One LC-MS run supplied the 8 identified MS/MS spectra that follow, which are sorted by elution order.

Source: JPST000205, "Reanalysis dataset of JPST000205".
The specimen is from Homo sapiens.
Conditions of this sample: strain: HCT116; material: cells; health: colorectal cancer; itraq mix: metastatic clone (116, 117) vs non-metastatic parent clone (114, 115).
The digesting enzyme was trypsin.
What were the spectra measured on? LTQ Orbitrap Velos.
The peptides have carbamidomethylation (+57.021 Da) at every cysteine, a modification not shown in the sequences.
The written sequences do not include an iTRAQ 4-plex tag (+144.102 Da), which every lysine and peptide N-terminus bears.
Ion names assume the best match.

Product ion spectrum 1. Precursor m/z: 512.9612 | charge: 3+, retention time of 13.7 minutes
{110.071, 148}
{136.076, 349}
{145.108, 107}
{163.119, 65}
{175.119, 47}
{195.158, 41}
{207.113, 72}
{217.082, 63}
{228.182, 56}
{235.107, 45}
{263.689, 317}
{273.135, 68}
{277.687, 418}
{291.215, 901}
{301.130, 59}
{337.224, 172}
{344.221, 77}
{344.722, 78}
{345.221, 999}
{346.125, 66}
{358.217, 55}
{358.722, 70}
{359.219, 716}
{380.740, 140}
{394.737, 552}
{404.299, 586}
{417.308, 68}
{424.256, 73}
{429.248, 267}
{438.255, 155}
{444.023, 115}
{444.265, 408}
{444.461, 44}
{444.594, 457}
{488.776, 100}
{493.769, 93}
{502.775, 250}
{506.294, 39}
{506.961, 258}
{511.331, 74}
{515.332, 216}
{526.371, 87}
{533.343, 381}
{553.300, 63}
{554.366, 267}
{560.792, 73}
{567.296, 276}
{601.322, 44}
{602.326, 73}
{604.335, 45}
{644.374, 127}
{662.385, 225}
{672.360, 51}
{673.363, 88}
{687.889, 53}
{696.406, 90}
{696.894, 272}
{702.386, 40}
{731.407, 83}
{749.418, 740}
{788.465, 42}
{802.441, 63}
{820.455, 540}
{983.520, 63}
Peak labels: 110.071 -> imm H; 136.076 -> imm Y; 145.108 -> cleaved tag; 207.113 -> int YA-CO; 217.082 -> int SE; 235.107 -> int YA; 273.135 -> int HY-CO; 277.687 -> b_2²⁺; 291.215 -> y_1; 301.130 -> int HY; 346.125 -> int SEE; 359.219 -> b_3²⁺; 394.737 -> b_4²⁺; 404.299 -> y_2; 417.308 -> b_1; 429.248 -> b_5-H2O²⁺; 438.255 -> b_5²⁺; 493.769 -> b_6-H2O²⁺; 502.775 -> b_6²⁺; 506.961 -> prec-H2O³⁺; 515.332 -> y_3-H2O; 526.371 -> a_2; 533.343 -> y_3; 554.366 -> b_2; 560.792 -> y_8²⁺; 567.296 -> b_7²⁺; 644.374 -> y_4-H2O; 662.385 -> y_4; 731.407 -> y_5-H2O; 749.418 -> y_5; 788.465 -> b_4; 802.441 -> y_6-H2O; 820.455 -> y_6; 983.520 -> y_7
Top candidate: KHYASEEIK
Probability: 0.99
Mods: only the fixed ones; Explained intensity: 66%; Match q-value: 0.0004

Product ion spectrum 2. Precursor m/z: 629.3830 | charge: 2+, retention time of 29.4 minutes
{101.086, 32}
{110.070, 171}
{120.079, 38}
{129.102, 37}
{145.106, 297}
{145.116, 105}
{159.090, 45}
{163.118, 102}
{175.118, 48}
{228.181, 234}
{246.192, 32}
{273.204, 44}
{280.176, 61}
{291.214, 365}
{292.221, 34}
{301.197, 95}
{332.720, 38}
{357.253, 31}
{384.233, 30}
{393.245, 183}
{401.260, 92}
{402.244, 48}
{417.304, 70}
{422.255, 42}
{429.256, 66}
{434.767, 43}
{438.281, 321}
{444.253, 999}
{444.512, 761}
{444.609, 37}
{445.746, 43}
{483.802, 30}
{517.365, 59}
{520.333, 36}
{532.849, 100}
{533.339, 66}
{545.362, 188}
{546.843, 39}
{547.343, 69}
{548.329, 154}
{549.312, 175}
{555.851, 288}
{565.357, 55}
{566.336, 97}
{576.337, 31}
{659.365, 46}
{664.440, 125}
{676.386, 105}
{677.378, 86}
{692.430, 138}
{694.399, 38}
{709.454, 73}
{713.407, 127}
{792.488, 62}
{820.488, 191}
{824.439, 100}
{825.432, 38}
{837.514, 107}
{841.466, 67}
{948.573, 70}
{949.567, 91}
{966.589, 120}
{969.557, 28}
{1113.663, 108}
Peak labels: 120.079 -> imm F; 145.106 -> cleaved tag; 273.204 -> y_1-H2O; 291.214 -> y_1; 292.221 -> y_1 iso1; 417.304 -> b_1; 438.281 -> y_2; 547.343 -> b_2-NH3; 548.329 -> y_3-H2O; 549.312 -> y_3-NH3; 566.336 -> y_3; 664.440 -> a_4; 692.430 -> b_4; 694.399 -> y_5; 792.488 -> a_5; 820.488 -> b_5; 824.439 -> y_6-NH3; 825.432 -> y_6-NH3 iso1; 841.466 -> y_6
Top candidate: KFGAQFK
Probability: 0.99
Mods: only the fixed ones; Explained intensity: 32%; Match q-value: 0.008

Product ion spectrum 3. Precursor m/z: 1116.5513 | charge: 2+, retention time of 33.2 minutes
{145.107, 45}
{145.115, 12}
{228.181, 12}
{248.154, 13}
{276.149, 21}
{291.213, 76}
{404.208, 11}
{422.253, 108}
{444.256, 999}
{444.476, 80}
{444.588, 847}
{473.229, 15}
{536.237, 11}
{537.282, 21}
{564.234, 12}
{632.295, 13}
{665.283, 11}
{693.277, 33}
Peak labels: 145.107 -> cleaved tag; 248.154 -> a_1; 276.149 -> b_1; 291.213 -> y_1; 404.208 -> b_2; 422.253 -> y_2; 536.237 -> a_3; 537.282 -> y_3; 564.234 -> b_3; 665.283 -> a_4; 693.277 -> b_4
Top candidate: MQCEVKDEKDDMK
Probability: 0.90
Mods: only the fixed ones; Explained intensity: 15%; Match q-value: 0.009

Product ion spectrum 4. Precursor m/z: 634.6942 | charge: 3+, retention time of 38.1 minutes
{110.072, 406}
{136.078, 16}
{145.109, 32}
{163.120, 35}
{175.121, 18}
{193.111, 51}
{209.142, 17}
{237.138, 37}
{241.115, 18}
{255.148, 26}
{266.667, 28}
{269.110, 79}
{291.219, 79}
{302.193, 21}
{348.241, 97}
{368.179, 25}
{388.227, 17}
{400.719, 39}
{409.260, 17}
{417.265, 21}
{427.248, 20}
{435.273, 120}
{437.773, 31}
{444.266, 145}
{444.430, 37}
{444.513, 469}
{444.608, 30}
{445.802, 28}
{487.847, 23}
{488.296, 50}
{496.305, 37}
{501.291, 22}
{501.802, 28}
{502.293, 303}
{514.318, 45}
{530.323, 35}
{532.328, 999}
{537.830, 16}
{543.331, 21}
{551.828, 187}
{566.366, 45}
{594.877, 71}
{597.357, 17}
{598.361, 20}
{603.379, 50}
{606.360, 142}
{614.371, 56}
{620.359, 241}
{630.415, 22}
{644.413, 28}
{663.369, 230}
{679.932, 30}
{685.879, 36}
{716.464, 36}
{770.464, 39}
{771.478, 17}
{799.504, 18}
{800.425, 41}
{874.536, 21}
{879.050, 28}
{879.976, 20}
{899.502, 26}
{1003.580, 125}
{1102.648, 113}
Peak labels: 110.072 -> imm H; 145.109 -> cleaved tag; 209.142 -> int VH-CO; 237.138 -> int VH; 241.115 -> int HM-CO; 266.667 -> y_4²⁺; 269.110 -> int HM; 291.219 -> y_1; 302.193 -> b_3²⁺; 348.241 -> y_2; 368.179 -> int VHM; 400.719 -> y_6²⁺; 409.260 -> b_5²⁺; 417.265 -> y_3-H2O; 435.273 -> y_3; 437.773 -> b_6²⁺; 502.293 -> b_7²⁺; 514.318 -> y_4-H2O; 532.328 -> y_4; 551.828 -> b_8²⁺; 603.379 -> b_3; 620.359 -> b_9²⁺; 663.369 -> y_5; 685.879 -> b_10²⁺; 716.464 -> b_4; 799.504 -> b_5-H2O; 800.425 -> y_6; 874.536 -> b_6; 899.502 -> y_7; 1003.580 -> b_7; 1102.648 -> b_8
Top candidate: KGEITGEVHMPSGK
Probability: 0.99
Mods: only the fixed ones; Explained intensity: 68%; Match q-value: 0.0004

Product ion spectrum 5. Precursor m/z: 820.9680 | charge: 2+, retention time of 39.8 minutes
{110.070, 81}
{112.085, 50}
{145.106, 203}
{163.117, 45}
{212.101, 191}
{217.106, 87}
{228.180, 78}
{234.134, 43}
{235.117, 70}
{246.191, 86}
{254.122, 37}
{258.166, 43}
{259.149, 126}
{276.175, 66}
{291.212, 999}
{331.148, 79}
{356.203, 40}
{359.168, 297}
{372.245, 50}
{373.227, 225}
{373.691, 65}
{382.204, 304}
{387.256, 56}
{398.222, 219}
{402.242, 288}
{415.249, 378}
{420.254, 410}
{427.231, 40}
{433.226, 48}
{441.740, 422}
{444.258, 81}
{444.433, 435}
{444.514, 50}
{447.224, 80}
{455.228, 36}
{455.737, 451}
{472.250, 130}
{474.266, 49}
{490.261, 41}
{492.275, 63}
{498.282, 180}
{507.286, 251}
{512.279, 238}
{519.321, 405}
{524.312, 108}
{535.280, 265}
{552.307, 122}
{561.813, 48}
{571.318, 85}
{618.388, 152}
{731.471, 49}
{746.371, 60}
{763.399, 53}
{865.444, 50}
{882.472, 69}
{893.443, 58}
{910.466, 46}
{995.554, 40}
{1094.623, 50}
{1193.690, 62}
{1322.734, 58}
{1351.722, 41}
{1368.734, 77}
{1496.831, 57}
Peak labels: 110.070 -> imm H; 112.085 -> imm R-NH3; 145.106 -> cleaved tag; 212.101 -> int PN; 235.117 -> int HP; 259.149 -> b_1; 291.212 -> y_1; 359.168 -> int PNF; 373.691 -> b_5-NH3²⁺; 382.204 -> b_5²⁺; 387.256 -> a_2; 398.222 -> b_2-NH3; 402.242 -> y_2-H2O; 415.249 -> b_2; 420.254 -> y_2; 447.224 -> b_6-NH3²⁺; 455.737 -> b_6²⁺; 472.250 -> int PNFL; 474.266 -> int NFLV; 512.279 -> b_7²⁺; 519.321 -> y_3; 524.312 -> a_3; 535.280 -> b_3-NH3; 552.307 -> b_3; 561.813 -> b_8²⁺; 571.318 -> int PNFLV; 618.388 -> y_4; 731.471 -> y_5; 746.371 -> b_5-NH3; 763.399 -> b_5; 882.472 -> a_6; 893.443 -> b_6-NH3; 910.466 -> b_6
Top candidate: NRHPNFLVVEK
Probability: 0.99
Mods: only the fixed ones; Explained intensity: 68%; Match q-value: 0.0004

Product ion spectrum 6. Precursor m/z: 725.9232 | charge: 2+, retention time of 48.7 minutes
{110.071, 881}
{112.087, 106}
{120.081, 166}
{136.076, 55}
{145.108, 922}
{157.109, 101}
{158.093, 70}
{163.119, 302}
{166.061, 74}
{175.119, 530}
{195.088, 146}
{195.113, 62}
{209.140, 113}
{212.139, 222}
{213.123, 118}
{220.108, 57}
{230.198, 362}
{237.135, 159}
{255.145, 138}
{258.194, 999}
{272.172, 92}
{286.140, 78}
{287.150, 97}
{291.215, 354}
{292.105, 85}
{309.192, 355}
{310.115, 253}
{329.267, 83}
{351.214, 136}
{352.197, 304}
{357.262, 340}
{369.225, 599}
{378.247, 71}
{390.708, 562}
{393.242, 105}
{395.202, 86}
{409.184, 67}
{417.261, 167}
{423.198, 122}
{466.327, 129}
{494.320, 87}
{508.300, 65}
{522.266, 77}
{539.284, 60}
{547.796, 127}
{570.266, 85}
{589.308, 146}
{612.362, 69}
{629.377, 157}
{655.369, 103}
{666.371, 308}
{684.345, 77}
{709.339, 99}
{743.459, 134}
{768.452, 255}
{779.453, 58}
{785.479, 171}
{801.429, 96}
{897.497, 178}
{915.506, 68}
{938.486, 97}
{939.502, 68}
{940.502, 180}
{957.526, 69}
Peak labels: 110.071 -> imm H; 112.087 -> imm R-NH3; 120.081 -> imm F; 145.108 -> cleaved tag; 157.109 -> y_1-H2O; 158.093 -> y_1-NH3; 175.119 -> y_1; 195.088 -> int HG; 195.113 -> int PP; 209.140 -> int VH-CO; 230.198 -> a_1; 237.135 -> int VH; 255.145 -> y_2-NH3; 258.194 -> b_1; 272.172 -> y_2; 286.140 -> int GDI; 310.115 -> int HGD; 329.267 -> a_2; 351.214 -> y_3-H2O; 352.197 -> y_3-NH3; 357.262 -> b_2; 369.225 -> y_3; 393.242 -> y_6²⁺; 409.184 -> int VHGD; 417.261 -> int IFR; 423.198 -> int HGDI; 466.327 -> a_3; 494.320 -> b_3; 508.300 -> y_4-NH3; 539.284 -> y_9-NH3²⁺; 547.796 -> y_9²⁺; 655.369 -> y_5-NH3; 666.371 -> b_5; 768.452 -> y_6-NH3; 779.453 -> b_6; 785.479 -> y_6; 940.502 -> y_8-NH3; 957.526 -> y_8
Top candidate: LVHGDIFRPPR
Probability: 0.99
Mods: only the fixed ones; Explained intensity: 70%; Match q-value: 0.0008

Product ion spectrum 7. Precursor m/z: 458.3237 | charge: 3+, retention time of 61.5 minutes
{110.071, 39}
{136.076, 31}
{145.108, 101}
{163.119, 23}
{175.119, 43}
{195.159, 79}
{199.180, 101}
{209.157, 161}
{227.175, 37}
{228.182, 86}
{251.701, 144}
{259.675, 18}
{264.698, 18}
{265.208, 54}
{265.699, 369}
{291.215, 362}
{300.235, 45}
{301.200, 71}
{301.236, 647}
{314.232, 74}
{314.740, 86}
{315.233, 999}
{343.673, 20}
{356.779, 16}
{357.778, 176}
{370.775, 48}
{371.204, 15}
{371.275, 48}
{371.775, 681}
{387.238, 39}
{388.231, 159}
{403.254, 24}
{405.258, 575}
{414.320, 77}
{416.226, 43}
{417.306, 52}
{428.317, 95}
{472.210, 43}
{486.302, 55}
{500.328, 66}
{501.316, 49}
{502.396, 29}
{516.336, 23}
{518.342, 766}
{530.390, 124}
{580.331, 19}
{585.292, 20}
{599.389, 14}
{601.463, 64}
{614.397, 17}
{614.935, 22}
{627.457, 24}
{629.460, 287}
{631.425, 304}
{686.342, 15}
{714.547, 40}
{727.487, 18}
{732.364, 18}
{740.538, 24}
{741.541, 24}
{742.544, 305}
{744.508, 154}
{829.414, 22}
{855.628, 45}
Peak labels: 145.108 -> cleaved tag; 199.180 -> int LI-CO; 209.157 -> b_1²⁺; 227.175 -> int LI; 259.675 -> y_3²⁺; 265.699 -> b_2²⁺; 291.215 -> y_1; 315.233 -> b_3²⁺; 371.775 -> b_4²⁺; 388.231 -> y_2-NH3; 405.258 -> y_2; 417.306 -> b_1; 428.317 -> b_5²⁺; 500.328 -> y_3-H2O; 501.316 -> y_3-NH3; 502.396 -> a_2; 518.342 -> y_3; 530.390 -> b_2; 601.463 -> a_3; 614.397 -> y_4-NH3; 629.460 -> b_3; 631.425 -> y_4; 714.547 -> a_4; 727.487 -> y_5-NH3; 742.544 -> b_4; 744.508 -> y_5; 855.628 -> b_5
Top candidate: KLVLILNK
Probability: 0.99
Mods: only the fixed ones; Explained intensity: 72%; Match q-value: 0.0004

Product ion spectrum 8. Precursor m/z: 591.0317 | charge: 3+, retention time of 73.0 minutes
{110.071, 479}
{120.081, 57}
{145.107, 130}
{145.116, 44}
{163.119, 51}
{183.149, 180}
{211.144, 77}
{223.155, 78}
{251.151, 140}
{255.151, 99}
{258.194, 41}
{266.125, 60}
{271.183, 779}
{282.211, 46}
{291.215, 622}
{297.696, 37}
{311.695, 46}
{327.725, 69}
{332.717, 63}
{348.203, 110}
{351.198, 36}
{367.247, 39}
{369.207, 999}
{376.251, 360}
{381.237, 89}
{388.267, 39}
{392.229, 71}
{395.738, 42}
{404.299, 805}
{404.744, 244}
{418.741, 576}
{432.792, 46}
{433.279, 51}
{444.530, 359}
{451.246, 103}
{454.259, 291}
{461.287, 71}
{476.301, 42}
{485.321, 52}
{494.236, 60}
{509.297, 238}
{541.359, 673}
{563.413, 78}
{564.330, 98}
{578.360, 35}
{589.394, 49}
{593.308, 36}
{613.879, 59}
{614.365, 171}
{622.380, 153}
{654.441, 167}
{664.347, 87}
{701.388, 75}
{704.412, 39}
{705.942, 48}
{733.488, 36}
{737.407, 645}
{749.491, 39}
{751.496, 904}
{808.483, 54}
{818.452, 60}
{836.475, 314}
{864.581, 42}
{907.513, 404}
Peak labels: 110.071 -> imm H; 145.107 -> cleaved tag; 183.149 -> int IP-CO; 211.144 -> int IP; 223.155 -> int LH-CO; 251.151 -> int LH; 255.151 -> b_3²⁺; 266.125 -> int HQ; 271.183 -> y_3²⁺; 291.215 -> y_1; 311.695 -> b_4²⁺; 327.725 -> y_4²⁺; 348.203 -> int PLH; 369.207 -> b_5²⁺; 376.251 -> y_5²⁺; 381.237 -> b_2; 404.299 -> y_2; 418.741 -> b_6²⁺; 432.792 -> y_6²⁺; 454.259 -> b_7²⁺; 461.287 -> int IPLH; 494.236 -> int HQLD; 509.297 -> b_3; 541.359 -> y_3; 622.380 -> b_4; 654.441 -> y_4; 737.407 -> b_5; 751.496 -> y_5; 808.483 -> a_6; 836.475 -> b_6; 864.581 -> y_6; 907.513 -> b_7
Top candidate: VHQLDVAIPLHLK
Probability: 0.99
Mods: only the fixed ones; Explained intensity: 81%; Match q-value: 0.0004
Apparently also in the isolation window: LAFIDNLHHLCK, 3+, precursor 590.33. Ions: 451.246 -> y_2; 476.301 -> b_3; 564.330 -> y_3; 701.388 -> y_4; 704.412 -> b_5; 818.452 -> b_6